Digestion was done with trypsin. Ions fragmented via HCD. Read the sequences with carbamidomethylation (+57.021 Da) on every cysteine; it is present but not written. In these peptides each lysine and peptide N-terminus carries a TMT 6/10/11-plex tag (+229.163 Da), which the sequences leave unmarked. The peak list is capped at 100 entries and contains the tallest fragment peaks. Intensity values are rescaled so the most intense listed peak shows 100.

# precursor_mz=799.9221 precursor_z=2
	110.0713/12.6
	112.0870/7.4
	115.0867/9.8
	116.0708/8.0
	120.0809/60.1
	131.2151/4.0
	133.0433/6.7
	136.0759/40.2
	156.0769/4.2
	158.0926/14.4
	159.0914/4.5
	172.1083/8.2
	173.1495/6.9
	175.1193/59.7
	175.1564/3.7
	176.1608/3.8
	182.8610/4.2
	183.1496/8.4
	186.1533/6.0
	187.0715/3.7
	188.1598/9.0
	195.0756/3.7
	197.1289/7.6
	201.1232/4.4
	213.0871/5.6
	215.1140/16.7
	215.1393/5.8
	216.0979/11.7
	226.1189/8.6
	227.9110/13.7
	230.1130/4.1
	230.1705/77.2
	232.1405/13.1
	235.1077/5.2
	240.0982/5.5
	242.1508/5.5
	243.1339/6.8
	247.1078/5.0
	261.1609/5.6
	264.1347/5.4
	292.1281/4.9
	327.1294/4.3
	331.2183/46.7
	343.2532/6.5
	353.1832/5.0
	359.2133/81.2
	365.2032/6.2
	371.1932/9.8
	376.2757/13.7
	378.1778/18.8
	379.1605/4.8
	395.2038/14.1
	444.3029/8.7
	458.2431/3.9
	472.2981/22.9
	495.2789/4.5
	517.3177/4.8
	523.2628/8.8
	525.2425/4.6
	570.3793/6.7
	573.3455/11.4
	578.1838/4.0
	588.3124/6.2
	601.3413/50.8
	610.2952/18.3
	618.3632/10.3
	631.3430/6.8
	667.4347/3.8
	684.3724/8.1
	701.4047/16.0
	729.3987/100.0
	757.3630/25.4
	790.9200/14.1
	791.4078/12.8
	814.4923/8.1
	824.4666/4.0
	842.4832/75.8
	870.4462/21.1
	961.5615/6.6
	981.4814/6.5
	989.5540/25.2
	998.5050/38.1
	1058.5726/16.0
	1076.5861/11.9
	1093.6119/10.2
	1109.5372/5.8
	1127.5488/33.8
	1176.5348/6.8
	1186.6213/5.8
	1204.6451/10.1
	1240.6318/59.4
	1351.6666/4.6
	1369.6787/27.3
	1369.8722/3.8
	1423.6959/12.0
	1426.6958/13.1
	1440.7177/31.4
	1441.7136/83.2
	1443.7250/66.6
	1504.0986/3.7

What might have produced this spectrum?
#1 ELEQLFSQYGR - 99%

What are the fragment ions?
112.09 = imm. R-NH3, 120.08 = imm. F, 136.08 = imm. Y, 158.09 = y1-NH3, 175.12 = y1, 215.11 = y2-NH3, 215.14 = LE-CO internal, 216.10 = SQ internal, 230.17 = cleaved tag, 232.14 = y2, 235.11 = FS internal, 242.15 = QL internal, 243.13 = LE internal, 261.16 = LF internal, 264.13 = QY-CO internal, 292.13 = QY internal, 331.22 = a1, 353.18 = LEQ-H2O internal, 359.21 = b1, 371.19 = LEQ internal, 378.18 = y3-NH3, 379.16 = SQY internal, 395.20 = y3, 444.30 = a2, 472.30 = b2, 523.26 = y4, 573.35 = a3, 601.34 = b3, 610.30 = y5, 701.40 = a4, 729.40 = b4, 757.36 = y6, 790.92 = prec-H2O++, 791.41 = prec-NH3++, 814.49 = a5, 824.47 = b5-H2O, 842.48 = b5, 870.45 = y7, 961.56 = a6, 981.48 = y8-NH3, 989.55 = b6, 998.51 = y8, 1058.57 = b7-H2O, 1076.59 = b7, 1109.54 = y9-H2O, 1127.55 = y9, 1186.62 = b8-H2O, 1204.65 = b8, 1240.63 = y10